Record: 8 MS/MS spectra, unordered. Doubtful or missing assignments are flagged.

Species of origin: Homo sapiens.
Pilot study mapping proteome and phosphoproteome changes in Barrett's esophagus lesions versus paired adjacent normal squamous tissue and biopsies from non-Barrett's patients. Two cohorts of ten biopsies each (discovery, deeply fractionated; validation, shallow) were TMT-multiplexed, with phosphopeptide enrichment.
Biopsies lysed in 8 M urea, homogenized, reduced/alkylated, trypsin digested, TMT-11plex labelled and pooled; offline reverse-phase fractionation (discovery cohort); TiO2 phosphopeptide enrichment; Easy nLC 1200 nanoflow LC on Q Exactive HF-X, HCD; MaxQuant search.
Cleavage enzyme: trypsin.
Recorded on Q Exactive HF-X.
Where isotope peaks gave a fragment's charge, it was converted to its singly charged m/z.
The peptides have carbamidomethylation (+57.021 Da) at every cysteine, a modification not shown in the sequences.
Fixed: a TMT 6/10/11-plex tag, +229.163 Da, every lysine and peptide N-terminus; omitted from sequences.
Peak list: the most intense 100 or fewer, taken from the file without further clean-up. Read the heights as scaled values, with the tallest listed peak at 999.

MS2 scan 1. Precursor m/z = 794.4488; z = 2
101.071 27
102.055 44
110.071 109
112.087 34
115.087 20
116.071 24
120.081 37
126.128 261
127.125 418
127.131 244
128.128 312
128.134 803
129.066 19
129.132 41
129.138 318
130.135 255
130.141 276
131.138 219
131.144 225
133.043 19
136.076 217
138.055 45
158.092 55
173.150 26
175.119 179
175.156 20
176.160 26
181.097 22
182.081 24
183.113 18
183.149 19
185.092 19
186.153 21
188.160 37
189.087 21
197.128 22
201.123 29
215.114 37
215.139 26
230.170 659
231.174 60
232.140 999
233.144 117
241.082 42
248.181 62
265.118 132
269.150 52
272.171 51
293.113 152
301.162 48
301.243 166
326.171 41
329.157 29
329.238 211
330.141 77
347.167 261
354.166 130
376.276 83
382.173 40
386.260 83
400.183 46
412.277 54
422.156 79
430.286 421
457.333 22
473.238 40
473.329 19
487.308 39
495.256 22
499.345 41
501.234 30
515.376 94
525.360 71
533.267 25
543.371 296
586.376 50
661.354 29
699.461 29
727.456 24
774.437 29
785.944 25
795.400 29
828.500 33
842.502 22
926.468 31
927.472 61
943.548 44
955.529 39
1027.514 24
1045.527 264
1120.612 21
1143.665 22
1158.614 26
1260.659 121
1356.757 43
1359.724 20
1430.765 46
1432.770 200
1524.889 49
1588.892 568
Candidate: VTIPSNTISVN[+0.9840]GR
Confidence: high, 99%
Alternatives: none close
Share of listed intensity explained: 69%; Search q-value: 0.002; Measured neutral mass: 1586.883 Da
Annotation: 112.087 imm. R-17, 126.128 reporter ion, 127.125 reporter ion, 127.131 reporter ion, 128.128 reporter ion, 128.134 reporter ion, 129.132 reporter ion, 129.138 reporter ion, 130.135 reporter ion, 130.141 reporter ion, 131.138 reporter ion, 131.144 reporter ion, 158.092 y1-17, 175.119 y1, 183.113 int. IS-18, 185.092 int. PS, 197.128 int. TI-18, 201.123 int. IS, 215.114 y2-17, 215.139 int. TI, 230.170 tag ion, 231.174 tag ion 13C, 232.140 y2, 233.144 y2 13C, 301.243 a1, 329.157 y3-18, 329.238 b1, 330.141 y3-17, 347.167 y3, 400.183 int. PSNT, 412.277 b2-18, 430.286 b2, 515.376 a3, 525.360 b3-18, 533.267 y5, 543.371 b3, 699.461 a5, 727.456 b5, 1027.514 y10-18, 1045.527 y10, 1158.614 y11, 1356.757 b11

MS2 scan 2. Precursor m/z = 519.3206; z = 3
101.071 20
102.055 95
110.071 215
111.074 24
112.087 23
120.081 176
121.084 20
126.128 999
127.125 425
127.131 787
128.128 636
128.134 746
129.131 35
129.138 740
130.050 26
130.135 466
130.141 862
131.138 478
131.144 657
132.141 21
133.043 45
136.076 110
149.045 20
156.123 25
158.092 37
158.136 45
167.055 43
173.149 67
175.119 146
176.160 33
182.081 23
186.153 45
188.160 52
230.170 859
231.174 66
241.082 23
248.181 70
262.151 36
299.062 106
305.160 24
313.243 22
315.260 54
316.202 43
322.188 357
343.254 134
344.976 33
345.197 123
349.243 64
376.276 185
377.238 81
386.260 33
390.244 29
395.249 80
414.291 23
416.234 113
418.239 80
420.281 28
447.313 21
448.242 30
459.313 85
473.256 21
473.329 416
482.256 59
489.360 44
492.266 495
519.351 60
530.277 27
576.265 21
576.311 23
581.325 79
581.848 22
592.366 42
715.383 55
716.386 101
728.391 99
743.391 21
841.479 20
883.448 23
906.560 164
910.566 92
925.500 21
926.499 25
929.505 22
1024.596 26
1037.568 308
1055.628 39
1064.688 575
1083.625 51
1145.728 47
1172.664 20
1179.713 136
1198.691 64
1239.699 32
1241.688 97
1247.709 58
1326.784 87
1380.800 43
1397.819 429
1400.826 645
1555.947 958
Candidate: FN[+0.9840]FSKPK
Confidence: fairly high, 95%
Alternatives: none close
Share of listed intensity explained: 67%; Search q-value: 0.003; Measured neutral mass: 1554.940 Da
Annotation: 120.081 imm. F, 121.084 imm. F 13C, 126.128 reporter ion, 127.125 reporter ion, 127.131 reporter ion, 128.128 reporter ion, 128.134 reporter ion, 129.131 reporter ion, 129.138 reporter ion, 130.135 reporter ion, 130.141 reporter ion, 131.138 reporter ion, 131.144 reporter ion, 132.141 reporter ion 13C, 230.170 tag ion, 231.174 tag ion 13C, 349.243 a1, 376.276 y1, 377.238 b1, 459.313 y4(2+), 473.329 y2, 492.266 b2, 592.366 int. FSK, 1055.628 a5, 1064.688 y5, 1083.625 b5, 1179.713 y6, 1555.947 prec

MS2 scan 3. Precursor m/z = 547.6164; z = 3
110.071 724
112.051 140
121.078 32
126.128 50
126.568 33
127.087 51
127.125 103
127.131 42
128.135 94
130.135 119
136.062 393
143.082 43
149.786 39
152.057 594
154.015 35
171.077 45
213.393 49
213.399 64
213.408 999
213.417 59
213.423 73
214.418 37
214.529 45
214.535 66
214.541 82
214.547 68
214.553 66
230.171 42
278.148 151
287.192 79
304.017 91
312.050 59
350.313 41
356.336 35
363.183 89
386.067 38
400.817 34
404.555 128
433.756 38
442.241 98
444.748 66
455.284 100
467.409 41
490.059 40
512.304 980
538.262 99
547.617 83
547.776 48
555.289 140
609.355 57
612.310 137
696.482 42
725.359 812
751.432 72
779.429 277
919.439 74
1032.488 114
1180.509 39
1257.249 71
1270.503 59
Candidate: GPAGPP[+15.9949]GHP[+15.9949]GP[+15.9949]P[+15.9949]GPR
Confidence: medium, 65%
Alternatives: none of these [very low, 35%]
Measured neutral mass: 1639.827 Da
Annotation: 110.071 imm. H, 126.128 reporter ion, 127.125 reporter ion, 127.131 reporter ion, 128.135 reporter ion, 130.135 reporter ion, 143.082 int. P[+15.9949]G-28, 171.077 int. P[+15.9949]G, 230.171 tag ion, 278.148 y5(2+), 287.192 b1, 363.183 y7(2+), 442.241 y4, 455.284 b3, 512.304 b4, 538.262 y5-17, 547.617 prec(3+), 555.289 y5, 609.355 b5, 612.310 y6, 725.359 y7, 751.432 a7, 779.429 b7, 919.439 y9, 1032.488 y10

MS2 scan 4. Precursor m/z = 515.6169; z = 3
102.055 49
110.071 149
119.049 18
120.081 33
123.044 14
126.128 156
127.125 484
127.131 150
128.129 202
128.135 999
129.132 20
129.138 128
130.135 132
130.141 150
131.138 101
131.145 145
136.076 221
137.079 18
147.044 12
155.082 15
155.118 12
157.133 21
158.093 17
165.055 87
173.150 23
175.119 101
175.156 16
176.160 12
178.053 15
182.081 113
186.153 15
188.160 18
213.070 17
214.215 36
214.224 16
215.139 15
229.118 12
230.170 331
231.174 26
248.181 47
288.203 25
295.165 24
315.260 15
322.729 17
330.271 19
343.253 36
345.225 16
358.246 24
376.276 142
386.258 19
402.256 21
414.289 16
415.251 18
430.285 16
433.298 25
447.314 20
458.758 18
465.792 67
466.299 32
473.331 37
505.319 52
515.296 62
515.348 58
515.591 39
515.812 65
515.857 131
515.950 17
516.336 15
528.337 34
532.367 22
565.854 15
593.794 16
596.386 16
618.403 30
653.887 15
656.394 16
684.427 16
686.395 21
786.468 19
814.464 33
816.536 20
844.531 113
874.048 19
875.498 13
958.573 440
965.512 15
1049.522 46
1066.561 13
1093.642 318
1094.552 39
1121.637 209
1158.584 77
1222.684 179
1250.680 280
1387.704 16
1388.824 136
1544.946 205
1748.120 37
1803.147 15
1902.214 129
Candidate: GKAENYELY
Confidence: high, 99%
Alternatives: none close
Share of listed intensity explained: 65%; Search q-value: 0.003; Measured neutral mass: 1543.829 Da
Annotation: 102.055 imm. E, 126.128 reporter ion, 127.125 reporter ion, 127.131 reporter ion, 128.129 reporter ion, 128.135 reporter ion, 129.132 reporter ion, 129.138 reporter ion, 130.135 reporter ion, 130.141 reporter ion, 131.138 reporter ion, 131.145 reporter ion, 136.076 imm. Y, 137.079 imm. Y 13C, 182.081 y1, 230.170 tag ion, 231.174 tag ion 13C, 295.165 y2, 322.729 b2(2+), 358.246 b3(2+), 816.536 a4, 844.531 b4, 958.573 b5, 1093.642 a6, 1121.637 b6, 1222.684 a7, 1250.680 b7

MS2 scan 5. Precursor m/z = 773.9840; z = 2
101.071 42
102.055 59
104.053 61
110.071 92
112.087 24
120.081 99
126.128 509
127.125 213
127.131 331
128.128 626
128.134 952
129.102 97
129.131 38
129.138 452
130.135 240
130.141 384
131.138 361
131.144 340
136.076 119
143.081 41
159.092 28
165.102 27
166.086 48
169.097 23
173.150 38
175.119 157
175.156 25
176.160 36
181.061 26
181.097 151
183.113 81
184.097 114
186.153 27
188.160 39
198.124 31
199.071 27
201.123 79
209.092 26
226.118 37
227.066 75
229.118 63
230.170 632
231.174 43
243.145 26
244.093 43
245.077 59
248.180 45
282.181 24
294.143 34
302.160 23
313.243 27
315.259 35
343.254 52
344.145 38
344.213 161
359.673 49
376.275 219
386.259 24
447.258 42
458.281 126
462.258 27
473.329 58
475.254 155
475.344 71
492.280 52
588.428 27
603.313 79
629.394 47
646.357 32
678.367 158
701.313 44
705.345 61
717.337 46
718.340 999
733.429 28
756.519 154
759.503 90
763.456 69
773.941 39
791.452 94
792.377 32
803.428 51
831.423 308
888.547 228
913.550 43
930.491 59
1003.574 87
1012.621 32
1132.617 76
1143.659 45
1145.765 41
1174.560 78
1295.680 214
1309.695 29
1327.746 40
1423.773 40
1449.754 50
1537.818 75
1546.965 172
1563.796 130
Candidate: LN[+0.9840]YGIPAIVK
Confidence: fairly high, 90%
Alternatives: none close
Share of listed intensity explained: 53%; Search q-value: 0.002; Measured neutral mass: 1545.953 Da
Annotation: 126.128 reporter ion, 127.125 reporter ion, 127.131 reporter ion, 128.128 reporter ion, 128.134 reporter ion, 129.131 reporter ion, 129.138 reporter ion, 130.135 reporter ion, 130.141 reporter ion, 131.138 reporter ion, 131.144 reporter ion, 136.076 imm. Y, 230.170 tag ion, 231.174 tag ion 13C, 315.259 a1, 343.254 b1, 376.275 y1, 458.281 b2, 475.344 y2, 588.428 y3, 678.367 b4, 756.519 y5, 763.456 a5, 791.452 b5, 1546.965 prec

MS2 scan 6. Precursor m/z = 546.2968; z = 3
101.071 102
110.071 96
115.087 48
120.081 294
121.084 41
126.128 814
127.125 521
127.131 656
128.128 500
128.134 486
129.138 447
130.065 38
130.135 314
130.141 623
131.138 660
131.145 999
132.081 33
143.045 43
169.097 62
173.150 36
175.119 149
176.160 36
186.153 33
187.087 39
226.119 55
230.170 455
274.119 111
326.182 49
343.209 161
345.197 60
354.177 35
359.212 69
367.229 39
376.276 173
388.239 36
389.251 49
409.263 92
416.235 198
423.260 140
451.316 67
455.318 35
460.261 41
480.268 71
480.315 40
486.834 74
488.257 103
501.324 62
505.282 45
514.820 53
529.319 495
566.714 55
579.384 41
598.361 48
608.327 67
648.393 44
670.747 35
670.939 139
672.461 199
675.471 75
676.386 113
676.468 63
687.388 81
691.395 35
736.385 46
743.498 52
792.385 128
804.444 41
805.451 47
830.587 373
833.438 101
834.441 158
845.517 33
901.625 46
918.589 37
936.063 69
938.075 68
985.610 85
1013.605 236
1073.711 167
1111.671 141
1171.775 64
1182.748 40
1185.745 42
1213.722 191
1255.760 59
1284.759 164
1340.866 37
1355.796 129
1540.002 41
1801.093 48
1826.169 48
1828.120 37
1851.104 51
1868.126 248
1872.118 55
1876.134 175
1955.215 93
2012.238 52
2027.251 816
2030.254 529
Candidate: DALFQPQQHPAR
Confidence: high, 99%
Alternatives: none close
Share of listed intensity explained: 56%; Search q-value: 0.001; Measured neutral mass: 1635.869 Da
Annotation: 101.071 imm. Q, 110.071 imm. H, 120.081 imm. F, 121.084 imm. F 13C, 126.128 reporter ion, 127.125 reporter ion, 127.131 reporter ion, 128.128 reporter ion, 128.134 reporter ion, 129.138 reporter ion, 130.135 reporter ion, 130.141 reporter ion, 131.138 reporter ion, 131.145 reporter ion, 175.119 y1, 230.170 tag ion, 326.182 y3-17, 343.209 y3, 345.197 b1, 354.177 int. QPQ, 388.239 a2, 416.235 b2, 480.268 y4, 501.324 a3, 529.319 b3, 608.327 y5, 648.393 a4, 676.386 b4, 736.385 y6, 804.444 b5, 833.438 y7

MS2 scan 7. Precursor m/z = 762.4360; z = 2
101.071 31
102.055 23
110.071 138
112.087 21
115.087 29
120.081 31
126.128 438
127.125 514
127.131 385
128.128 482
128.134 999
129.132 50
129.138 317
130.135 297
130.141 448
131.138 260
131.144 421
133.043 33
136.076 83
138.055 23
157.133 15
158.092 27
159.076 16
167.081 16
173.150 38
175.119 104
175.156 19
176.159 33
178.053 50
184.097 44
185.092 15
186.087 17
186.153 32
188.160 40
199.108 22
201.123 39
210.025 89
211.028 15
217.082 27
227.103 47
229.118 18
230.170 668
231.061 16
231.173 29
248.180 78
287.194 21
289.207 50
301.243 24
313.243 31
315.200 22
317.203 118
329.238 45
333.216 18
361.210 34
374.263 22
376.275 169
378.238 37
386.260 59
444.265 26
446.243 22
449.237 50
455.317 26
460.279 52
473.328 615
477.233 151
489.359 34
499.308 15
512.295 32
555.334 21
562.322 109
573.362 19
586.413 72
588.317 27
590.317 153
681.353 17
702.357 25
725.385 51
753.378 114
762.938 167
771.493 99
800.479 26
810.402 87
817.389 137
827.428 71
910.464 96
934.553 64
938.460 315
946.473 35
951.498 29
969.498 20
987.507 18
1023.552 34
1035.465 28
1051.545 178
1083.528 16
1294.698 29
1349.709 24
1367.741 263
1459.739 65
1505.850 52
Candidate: SCLYGQLPK
Confidence: high, 99%
Alternatives: none close
Share of listed intensity explained: 75%; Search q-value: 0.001; Measured neutral mass: 1522.857 Da
Annotation: 101.071 imm. Q, 126.128 reporter ion, 127.125 reporter ion, 127.131 reporter ion, 128.128 reporter ion, 128.134 reporter ion, 129.132 reporter ion, 129.138 reporter ion, 130.135 reporter ion, 130.141 reporter ion, 131.138 reporter ion, 131.144 reporter ion, 133.043 imm. C(cam), 136.076 imm. Y, 158.092 int. GQ-28, 186.087 int. GQ, 230.170 tag ion, 231.173 tag ion 13C, 289.207 a1, 317.203 b1, 376.275 y1, 449.237 a2, 455.317 y2-18, 473.328 y2, 477.233 b2, 562.322 a3, 586.413 y3, 590.317 b3, 725.385 a4, 753.378 b4, 771.493 y5, 810.402 b5, 910.464 a6, 934.553 y6, 938.460 b6, 1023.552 a7, 1051.545 b7

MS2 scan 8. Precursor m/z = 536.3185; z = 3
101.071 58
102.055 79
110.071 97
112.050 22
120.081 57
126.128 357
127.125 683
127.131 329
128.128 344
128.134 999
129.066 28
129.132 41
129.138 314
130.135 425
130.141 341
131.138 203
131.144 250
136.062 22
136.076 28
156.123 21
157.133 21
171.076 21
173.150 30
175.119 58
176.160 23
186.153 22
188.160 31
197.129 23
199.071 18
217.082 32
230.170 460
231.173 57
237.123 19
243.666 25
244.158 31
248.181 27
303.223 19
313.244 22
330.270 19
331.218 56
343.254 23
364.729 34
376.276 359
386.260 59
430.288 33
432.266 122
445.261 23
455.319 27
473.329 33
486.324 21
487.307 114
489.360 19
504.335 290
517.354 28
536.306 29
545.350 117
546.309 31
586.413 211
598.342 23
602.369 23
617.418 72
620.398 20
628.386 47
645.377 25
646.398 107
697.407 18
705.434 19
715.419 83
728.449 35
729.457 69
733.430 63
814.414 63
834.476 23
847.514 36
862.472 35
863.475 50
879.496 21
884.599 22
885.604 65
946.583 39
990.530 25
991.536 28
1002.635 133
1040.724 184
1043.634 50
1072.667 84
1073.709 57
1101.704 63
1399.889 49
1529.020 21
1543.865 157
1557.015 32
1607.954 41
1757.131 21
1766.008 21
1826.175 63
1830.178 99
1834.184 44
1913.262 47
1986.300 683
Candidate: TTLTSEQIQK
Confidence: high, 99%
Alternatives: none close
Share of listed intensity explained: 66%; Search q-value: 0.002; Measured neutral mass: 1605.934 Da
Annotation: 101.071 imm. Q, 102.055 imm. E, 126.128 reporter ion, 127.125 reporter ion, 127.131 reporter ion, 128.128 reporter ion, 128.134 reporter ion, 129.132 reporter ion, 129.138 reporter ion, 130.135 reporter ion, 130.141 reporter ion, 131.138 reporter ion, 131.144 reporter ion, 230.170 tag ion, 231.173 tag ion 13C, 244.158 y2-17(2+), 303.223 a1, 331.218 b1, 364.729 y4-17(2+), 376.276 y1, 432.266 b2, 486.324 y2-18, 487.307 y2-17, 504.335 y2, 517.354 a3, 545.350 b3, 617.418 y3, 628.386 b4-18, 646.398 b4, 705.434 a5, 715.419 b5-18, 728.449 y4-17, 733.430 b5, 834.476 a6, 862.472 b6, 990.530 b7, 991.536 b7 13C